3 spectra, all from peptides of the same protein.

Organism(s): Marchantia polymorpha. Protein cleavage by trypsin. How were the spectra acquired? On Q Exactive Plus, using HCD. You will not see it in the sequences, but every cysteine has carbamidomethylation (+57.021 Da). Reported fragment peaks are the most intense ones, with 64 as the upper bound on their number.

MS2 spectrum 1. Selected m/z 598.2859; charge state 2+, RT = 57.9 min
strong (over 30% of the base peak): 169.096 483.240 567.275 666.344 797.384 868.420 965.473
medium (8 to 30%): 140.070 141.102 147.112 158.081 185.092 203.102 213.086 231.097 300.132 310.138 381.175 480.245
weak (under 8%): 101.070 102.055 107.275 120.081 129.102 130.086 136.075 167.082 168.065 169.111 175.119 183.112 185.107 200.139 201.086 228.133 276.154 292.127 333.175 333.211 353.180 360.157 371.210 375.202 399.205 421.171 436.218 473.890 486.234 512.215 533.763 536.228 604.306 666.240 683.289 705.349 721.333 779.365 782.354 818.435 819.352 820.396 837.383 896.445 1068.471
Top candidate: ETPAMVSFGEK (0.99)
Annotated peaks: y1 (147.11) | y2 (276.15) | y3 (333.18) | y4 (480.25) | y5 (567.28) | y6 (666.34) | y7 (797.38) | y8 (868.42) | y9 (965.47) | y9²⁺ (483.24) | y10²⁺ (533.76) | b2 (231.10) | y1-H2O (129.10) | y1-NH3 (130.09) | b2-H2O (213.09) | b3-H2O (310.14) | b4-H2O (381.18) | b5-H2O (512.22) | a1 (102.06) | a2 (203.10) | internal-PA-CO (141.10) | internal-PA (169.10) | internal-SFG (292.13) | internal-PAMV (399.21) | internal-SFGE (421.17) | internal-PAMVS (486.23) | imm. F (120.08)

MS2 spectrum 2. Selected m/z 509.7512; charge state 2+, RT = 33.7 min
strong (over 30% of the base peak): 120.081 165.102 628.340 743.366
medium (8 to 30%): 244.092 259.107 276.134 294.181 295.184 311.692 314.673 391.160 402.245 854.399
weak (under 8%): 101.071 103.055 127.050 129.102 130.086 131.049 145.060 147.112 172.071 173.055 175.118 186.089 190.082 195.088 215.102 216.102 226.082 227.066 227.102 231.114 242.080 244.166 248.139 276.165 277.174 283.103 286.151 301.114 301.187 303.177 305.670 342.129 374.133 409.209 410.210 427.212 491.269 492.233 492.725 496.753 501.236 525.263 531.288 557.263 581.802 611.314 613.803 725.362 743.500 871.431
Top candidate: FQDPEVQR (0.99)
Annotated peaks: y1 (175.12) | y2 (303.18) | y3 (402.25) | y4 (531.29) | y5 (628.34) | y5²⁺ (314.67) | y6 (743.37) | y7 (871.43) | b2 (276.13) | b3 (391.16) | y2-NH3 (286.15) | y5-NH3 (611.31) | y5-H2O²⁺ (305.67) | y6-H2O (725.36) | y7-NH3 (854.40) | y7-H2O²⁺ (427.21) | b2-NH3 (259.11) | b3-NH3 (374.13) | a2 (248.14) | prec-NH3²⁺ (501.24) | internal-PE (227.10) | internal-QD (244.09) | internal-DPE (342.13) | imm. Q (101.07) | imm. F (120.08)

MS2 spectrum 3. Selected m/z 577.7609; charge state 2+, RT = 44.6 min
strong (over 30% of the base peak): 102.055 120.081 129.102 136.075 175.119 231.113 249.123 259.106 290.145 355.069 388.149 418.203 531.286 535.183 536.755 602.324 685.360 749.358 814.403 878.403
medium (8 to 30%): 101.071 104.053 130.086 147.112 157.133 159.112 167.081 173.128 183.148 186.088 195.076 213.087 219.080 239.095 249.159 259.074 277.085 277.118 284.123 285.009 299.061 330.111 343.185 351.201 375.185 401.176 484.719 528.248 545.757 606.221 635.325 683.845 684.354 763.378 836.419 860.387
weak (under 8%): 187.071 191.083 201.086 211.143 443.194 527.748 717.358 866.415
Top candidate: EFEM(+15.99)ALQDR (0.99)
Annotated peaks: y1 (175.12) | y2 (290.15) | y3 (418.20) | y4 (531.29) | y5 (602.32) | y6 (749.36) | y6²⁺ (375.19) | y7 (878.40) | b2 (277.12) | y3-NH3 (401.18) | y6-CH4SO (685.36) | y6-CH4SO²⁺ (343.19) | y7-CH4SO (814.40) | y7-H2O (860.39) | b2-H2O (259.11) | b3-H2O (388.15) | b4-H2O (535.18) | b5-H2O (606.22) | a1 (102.06) | a2 (249.12) | prec-CH4SO²⁺ (545.76) | internal-M(+15.99)A-CO (191.08) | internal-M(+15.99)A (219.08) | internal-EM(+15.99)-H2O (259.07) | internal-EM(+15.99) (277.09) | imm. Q (101.07) | imm. M (104.05) | imm. F (120.08)

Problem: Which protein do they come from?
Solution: Uncharacterized protein (AXG93_209s1180, A0A176VHK3).

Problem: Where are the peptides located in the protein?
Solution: ETPAMVSFGEK (34-44), FQDPEVQR (75-82), EFEMALQDR (603-611).

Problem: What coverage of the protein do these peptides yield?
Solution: They cover 3% of the protein, 28 of its 842 residues.